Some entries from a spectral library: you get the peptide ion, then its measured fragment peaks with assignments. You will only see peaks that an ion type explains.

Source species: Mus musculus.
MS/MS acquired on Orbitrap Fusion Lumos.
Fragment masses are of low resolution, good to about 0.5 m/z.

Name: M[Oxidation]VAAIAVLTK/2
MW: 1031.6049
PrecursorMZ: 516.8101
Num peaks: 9
129.12 590 y1-H2O
147.07 546 y1
219.08 999 a2
247.14 310 b2
248.15 311 y2
290.11 370 a3
361.22 267 y3
531.35 342 y5
786.48 394 y8
Assignment confidence: 99%

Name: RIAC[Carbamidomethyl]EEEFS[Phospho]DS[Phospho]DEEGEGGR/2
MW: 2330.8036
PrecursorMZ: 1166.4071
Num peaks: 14
129.10 411 a1
175.20 706 y1
270.18 393 b2
289.13 938 y3
475.13 391 y5
604.27 952 y6
630.46 999 b5
778.16 486 y13-H2O^2+
888.16 764 b7
1015.49 474 y9
1035.29 615 b8
1050.90 564 b17^2+
1219.45 697 b10-H3PO4
1220.32 422 b10-H3PO4 M+1
Assignment confidence: 98%

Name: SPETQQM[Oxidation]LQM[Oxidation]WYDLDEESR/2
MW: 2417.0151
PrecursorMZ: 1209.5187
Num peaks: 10
175.01 595 y1
185.09 844 b2
262.13 857 y2
397.15 534 b4-H2O
520.11 955 y4
635.07 621 y5
748.31 999 y6
863.20 548 y7
1026.32 805 y8
1212.39 669 y9
Assignment confidence: 99%

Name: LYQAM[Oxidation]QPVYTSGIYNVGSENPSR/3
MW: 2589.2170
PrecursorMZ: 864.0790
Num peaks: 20
136.08 654 Imm-Y
175.13 200 y1
249.13 162 a2
342.15 139 y3-NH3
359.16 214 y3
456.29 169 y4-NH3
473.18 221 y4
476.18 143 b4
623.33 158 b5
689.28 174 y6
746.36 999 y7
747.24 284 y7 M+1
751.33 272 b6
845.39 292 y8
846.41 197 y8 M+1
947.44 153 b8
959.41 384 y9
960.41 204 y9 M+1
1122.51 487 y10
1123.47 174 y10 M+1
Assignment confidence: 99%